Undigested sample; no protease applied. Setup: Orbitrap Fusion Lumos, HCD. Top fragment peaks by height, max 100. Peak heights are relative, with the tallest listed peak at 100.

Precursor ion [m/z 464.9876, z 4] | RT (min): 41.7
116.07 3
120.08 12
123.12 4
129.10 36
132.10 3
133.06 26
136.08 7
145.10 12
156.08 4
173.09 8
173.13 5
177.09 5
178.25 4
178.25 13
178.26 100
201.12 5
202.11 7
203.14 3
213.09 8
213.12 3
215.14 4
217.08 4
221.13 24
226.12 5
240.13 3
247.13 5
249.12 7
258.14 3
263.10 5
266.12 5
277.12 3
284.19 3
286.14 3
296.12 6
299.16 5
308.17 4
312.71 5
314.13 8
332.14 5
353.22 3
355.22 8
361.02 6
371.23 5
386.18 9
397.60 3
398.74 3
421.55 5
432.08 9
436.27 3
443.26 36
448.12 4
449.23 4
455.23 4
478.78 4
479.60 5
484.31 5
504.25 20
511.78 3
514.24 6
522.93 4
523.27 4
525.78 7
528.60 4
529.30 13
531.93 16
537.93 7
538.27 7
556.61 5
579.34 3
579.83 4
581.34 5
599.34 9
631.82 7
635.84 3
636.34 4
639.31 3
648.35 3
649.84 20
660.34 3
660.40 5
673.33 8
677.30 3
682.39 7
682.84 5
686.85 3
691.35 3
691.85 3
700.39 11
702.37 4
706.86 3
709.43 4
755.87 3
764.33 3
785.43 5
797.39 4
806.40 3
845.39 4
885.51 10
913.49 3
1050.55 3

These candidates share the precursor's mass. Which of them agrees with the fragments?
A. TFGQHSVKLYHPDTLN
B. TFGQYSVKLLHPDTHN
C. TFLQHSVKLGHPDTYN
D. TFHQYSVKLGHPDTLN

Best fit: D

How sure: 0.99
What each peak is: 120.08 [F immonium], 133.06 [y1], 136.08 [Y immonium], 221.13 [a2], 249.12 [b2], 296.12 [PDT-H2O internal], 308.17 [LGH internal], 314.13 [PDT internal], 386.18 [b3], 436.27 [KLGH internal], 504.25 [b13+++], 514.24 [b4], 537.93 [b14+++], 538.27 [b14+++ iso1], 649.84 [b11++], 677.30 [b5], 755.87 [b13++], 764.33 [b6], 797.39 [b14-H2O++], 806.40 [b14++], 845.39 [b7-H2O]
Probably co-isolated: KELLDTVTAPQKNLKSA (4+, m/z 464.77): 177.09 [y2], 258.14 [b2], 371.23 [b3], 484.31 [b4], 599.34 [b5], 660.40 [y6], 700.39 [b6], 885.51 [y8]